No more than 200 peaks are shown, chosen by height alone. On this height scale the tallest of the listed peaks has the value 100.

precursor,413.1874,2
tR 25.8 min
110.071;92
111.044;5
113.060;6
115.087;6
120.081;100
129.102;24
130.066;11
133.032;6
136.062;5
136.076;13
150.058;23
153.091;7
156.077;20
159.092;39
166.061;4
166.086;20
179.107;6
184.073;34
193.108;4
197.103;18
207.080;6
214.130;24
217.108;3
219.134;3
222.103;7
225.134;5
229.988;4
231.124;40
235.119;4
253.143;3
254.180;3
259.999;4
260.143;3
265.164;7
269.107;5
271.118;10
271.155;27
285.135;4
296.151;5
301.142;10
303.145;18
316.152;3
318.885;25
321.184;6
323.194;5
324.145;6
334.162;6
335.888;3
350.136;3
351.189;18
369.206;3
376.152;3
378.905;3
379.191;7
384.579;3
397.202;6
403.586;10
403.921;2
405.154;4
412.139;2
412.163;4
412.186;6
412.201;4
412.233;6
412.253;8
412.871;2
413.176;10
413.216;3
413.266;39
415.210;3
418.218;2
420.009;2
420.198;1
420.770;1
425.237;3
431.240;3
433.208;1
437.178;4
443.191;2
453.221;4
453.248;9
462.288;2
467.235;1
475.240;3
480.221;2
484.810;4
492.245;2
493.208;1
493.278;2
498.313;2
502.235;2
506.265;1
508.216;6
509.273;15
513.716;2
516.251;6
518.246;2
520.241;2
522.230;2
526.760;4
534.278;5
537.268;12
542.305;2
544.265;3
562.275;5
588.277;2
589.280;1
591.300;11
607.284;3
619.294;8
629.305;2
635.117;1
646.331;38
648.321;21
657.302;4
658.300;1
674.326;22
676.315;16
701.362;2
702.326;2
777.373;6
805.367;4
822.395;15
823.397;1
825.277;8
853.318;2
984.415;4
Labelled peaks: [(120.08, "Imm-F"), (214.13, "b2"), (150.06, "y1"), (648.32, "a8"), (197.10, "b2-NH3"), (676.32, "b8"), (591.30, "a7"), (301.14, "b7-H2O^2"), (619.29, "b7"), (207.08, "y2"), (562.28, "b6"), (534.28, "a6"), (544.27, "b6-H2O"), (475.24, "b5"), (418.22, "b4")]
Match: GRFGGSGGM, 99%
Elemental formula: C33H52N12O11S
Calculated mass: 824.3599 Da
Protein's organism: Homo sapiens
Observed mass: 824.360 Da
Residues whose order the peaks leave open: G1-R2, F3-G4
Likely co-fragmented peptide: GRHWHMKHF/3 at m/z 412.54, with y1 166.09, y2 303.15, b3 351.19, y3 431.24, b4 537.27, b5 674.33, b6 805.37

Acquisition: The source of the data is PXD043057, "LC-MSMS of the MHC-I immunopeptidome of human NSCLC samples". Biological source: Homo sapiens. Experimental condition: material: lung tumor tissue; clinical group: non-small cell lung carcinoma; extract: MHC class I immunoprecipitation (W6/32), eluted peptides. There was no protease digestion in this experiment. MS/MS acquired on orbitrap.